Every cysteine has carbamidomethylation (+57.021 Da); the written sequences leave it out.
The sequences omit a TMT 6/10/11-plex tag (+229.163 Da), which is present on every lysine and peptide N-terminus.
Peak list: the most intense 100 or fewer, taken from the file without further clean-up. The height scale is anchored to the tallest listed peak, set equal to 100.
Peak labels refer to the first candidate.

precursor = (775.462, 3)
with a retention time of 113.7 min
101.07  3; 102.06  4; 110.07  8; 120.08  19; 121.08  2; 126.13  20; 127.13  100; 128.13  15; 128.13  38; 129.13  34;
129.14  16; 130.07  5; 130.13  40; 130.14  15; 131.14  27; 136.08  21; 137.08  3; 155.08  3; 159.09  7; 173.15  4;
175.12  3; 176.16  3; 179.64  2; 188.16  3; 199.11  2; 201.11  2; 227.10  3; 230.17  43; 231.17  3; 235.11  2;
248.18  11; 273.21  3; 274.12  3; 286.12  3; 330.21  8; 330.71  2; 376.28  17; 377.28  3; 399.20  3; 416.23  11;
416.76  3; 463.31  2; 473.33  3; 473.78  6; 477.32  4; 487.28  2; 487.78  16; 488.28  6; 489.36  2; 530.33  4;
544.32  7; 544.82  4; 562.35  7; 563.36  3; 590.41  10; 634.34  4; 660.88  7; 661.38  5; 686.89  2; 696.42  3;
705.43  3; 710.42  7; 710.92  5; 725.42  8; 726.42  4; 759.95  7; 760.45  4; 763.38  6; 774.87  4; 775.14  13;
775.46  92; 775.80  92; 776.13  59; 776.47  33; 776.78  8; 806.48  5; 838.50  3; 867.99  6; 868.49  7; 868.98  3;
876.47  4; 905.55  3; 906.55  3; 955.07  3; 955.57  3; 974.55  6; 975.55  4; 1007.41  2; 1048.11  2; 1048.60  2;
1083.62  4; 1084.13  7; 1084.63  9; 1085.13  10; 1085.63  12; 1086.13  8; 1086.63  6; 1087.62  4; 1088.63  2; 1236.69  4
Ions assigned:
ion	m/z
y1+	376.28
y2+	477.32
y3+	590.41
y4+	705.43
y5+	806.48
y6+	905.55
y13++	955.07
b2+	416.23
b4+	634.34
b5+	763.38
b6+	876.47
b8++	660.88
b9++	710.42
b10++	759.95
b12++	867.99
a1+	273.21
prec+++	775.46
immonium E	102.06
immonium F	120.08
tag ion	230.17
tag reporter	126.13
tag reporter	127.13
tag reporter	128.13
tag reporter	128.13
tag reporter	129.13
tag reporter	129.14
tag reporter	130.13
tag reporter	130.14
tag reporter	131.14
immonium F isotope	121.08
tag ion isotope	231.17
y1+ isotope	377.28
b8++ isotope	661.38
b9++ isotope	710.92
b10++ isotope	760.45
prec+++ isotope	775.80
prec+++ 2nd isotope	776.13
prec+++ 3rd isotope	776.47
b12++ isotope	868.49
b12++ 2nd isotope	868.98
y6+ isotope	906.55
y13++ isotope	955.57
Putative IDs: {"ADFAEISKVVTDLTK": 0.99}
Modified residues: only the fixed ones
Formula: C97[13C]12H181N20[15N]3O31
Share of listed intensity explained: 73%
Bond coverage: 11 of 14
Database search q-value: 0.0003
Species: Canis lupus

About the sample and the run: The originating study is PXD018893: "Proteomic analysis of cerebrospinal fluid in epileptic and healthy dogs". The analysed material came from Canis lupus familiaris. Protease: trypsin. The measurements were made on Q Exactive Plus.